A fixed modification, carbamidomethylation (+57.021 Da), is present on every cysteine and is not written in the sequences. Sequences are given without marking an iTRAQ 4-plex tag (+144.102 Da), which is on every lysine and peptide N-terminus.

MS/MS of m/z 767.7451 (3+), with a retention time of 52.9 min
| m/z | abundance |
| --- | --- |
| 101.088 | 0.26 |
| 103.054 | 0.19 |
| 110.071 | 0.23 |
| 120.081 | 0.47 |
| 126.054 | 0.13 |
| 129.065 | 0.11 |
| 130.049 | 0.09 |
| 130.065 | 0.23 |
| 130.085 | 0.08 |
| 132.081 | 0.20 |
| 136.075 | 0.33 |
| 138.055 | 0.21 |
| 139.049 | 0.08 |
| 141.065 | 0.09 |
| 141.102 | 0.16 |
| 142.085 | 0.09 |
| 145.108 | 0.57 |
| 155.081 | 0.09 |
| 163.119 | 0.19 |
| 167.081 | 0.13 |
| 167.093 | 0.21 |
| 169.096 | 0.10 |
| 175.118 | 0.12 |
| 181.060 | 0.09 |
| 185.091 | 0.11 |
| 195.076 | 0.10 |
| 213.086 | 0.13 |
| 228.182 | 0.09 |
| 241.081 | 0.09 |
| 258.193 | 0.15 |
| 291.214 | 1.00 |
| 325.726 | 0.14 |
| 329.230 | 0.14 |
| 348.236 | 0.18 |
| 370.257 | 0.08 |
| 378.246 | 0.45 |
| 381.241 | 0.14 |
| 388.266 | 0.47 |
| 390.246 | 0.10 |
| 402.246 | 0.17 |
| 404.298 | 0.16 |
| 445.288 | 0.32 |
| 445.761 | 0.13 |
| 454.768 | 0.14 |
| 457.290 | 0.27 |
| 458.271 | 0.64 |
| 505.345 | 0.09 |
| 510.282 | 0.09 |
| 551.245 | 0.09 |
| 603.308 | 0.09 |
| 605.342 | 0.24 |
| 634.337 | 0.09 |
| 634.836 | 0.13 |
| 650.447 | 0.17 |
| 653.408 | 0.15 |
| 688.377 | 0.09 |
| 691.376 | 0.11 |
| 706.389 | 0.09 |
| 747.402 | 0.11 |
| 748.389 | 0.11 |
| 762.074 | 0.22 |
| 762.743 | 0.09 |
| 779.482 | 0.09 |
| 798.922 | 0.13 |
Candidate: IAEFTTNLTEEEEKSK
Estimated confidence: high
Modifications: only the fixed ones; Molecular formula: C92[13C]9H165N22[15N]3O35; Mass error: +0.9 ppm; Backbone bonds with an ion: 11 of 15; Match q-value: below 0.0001; Protein: Myosin-9 (MYH9, P35579)
Fragment ions: 291.214: y(1), 458.271: b(3), 145.108: intact tag, 120.081: imm. F, 378.246: y(2), 605.342: b(4), 762.074: prec-NH3³⁺, 650.447: y(3), 258.193: b(1), 454.768: y(5)²⁺, 325.726: y(3)²⁺, 381.241: y(4)-H2O²⁺, 329.230: b(2), 445.761: y(5)-H2O²⁺, 634.836: y(8)²⁺ isotope, 390.246: y(4)²⁺, 706.389: b(5), 634.337: y(8)²⁺, 688.377: b(5)-H2O, 779.482: y(4), 510.282: y(6)-H2O²⁺

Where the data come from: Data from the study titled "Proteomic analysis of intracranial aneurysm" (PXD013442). Taxon: Homo sapiens. Enzymatic digestion was performed using trypsin. Acquired on LTQ Orbitrap with HCD.